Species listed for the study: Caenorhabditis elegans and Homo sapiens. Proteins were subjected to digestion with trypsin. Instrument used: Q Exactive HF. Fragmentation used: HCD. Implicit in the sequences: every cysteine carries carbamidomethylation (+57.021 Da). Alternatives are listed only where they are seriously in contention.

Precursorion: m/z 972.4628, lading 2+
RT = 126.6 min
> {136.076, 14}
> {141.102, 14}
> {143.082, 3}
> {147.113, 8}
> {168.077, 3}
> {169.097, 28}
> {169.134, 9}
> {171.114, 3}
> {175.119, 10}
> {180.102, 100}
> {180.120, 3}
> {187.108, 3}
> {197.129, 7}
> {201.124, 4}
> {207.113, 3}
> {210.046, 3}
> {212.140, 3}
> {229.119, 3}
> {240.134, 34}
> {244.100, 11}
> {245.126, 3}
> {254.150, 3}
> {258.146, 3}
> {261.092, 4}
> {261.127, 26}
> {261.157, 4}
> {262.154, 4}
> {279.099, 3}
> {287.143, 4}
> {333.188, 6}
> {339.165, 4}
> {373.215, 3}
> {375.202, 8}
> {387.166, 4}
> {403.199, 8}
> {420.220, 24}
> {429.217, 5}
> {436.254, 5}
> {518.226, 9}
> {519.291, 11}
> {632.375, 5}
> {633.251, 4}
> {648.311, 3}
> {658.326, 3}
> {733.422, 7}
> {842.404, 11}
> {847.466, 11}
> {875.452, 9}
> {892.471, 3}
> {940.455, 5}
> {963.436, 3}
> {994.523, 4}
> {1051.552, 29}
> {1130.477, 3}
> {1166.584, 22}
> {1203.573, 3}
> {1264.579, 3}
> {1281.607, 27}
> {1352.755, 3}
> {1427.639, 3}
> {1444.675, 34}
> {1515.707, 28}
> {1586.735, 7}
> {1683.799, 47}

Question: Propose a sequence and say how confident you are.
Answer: LM[Oxidation]PAAYDDGFNTLVSASR
Certainty: 99%

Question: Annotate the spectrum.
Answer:
y16: 1683.799
int. PAA: 240.134
y13: 1444.675
y10: 1051.552
int. PA: 169.097
y14: 1515.707
y12: 1281.607
b2: 261.127
y4: 420.220
y11: 1166.584
int. PA-CO: 141.102
Imm-Y: 136.076
y16^2+: 842.404
y8: 847.466
y5: 519.291
y1: 175.119
int. PAAYD: 518.226
y4-NH3: 403.199
y15: 1586.735
y7: 733.422
b2-CH4SO: 197.129
y3: 333.188
y6: 632.375
b4: 429.217
b5-CH4SO: 436.254
int. PAAYDD: 633.251
y2: 262.154
y9: 994.523
y12-NH3: 1264.579
int. AA: 143.082
int. VS: 187.108
int. YD: 279.099
y2-NH3: 245.126
int. VSA: 258.146
y13-NH3: 1427.639

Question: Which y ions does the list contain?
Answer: y1, y2, y3, y4, y5, y6, y7, y8, y9, y10, y11, y12, y13, y14, y15 and y16.